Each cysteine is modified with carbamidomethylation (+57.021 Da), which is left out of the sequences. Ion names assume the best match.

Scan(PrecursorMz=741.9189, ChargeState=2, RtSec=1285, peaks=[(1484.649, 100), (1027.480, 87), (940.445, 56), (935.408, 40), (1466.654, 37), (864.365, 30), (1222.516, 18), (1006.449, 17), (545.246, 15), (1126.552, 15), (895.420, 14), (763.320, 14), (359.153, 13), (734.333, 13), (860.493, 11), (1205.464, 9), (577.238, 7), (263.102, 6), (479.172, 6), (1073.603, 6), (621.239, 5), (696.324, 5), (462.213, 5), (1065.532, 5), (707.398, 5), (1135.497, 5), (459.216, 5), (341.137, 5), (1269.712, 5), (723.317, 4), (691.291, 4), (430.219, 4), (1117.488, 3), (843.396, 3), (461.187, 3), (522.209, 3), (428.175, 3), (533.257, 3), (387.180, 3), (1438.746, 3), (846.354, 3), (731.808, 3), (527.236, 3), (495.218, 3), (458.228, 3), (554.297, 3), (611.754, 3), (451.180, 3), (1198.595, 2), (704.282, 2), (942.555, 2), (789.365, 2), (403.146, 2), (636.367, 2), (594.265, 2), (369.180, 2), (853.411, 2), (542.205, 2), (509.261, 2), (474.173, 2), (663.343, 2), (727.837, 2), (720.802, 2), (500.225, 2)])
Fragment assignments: y8+ at 860.493 | y11+ at 1073.603 | y13+ at 1269.712
Match: AAAPVAAAPTPVPPPR
Conf.: 30%

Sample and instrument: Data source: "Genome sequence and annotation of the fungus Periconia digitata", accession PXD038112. The sample under study is from Periconia digitata. Proteins were proteolysed with trypsin. The data come from timsTOF Pro.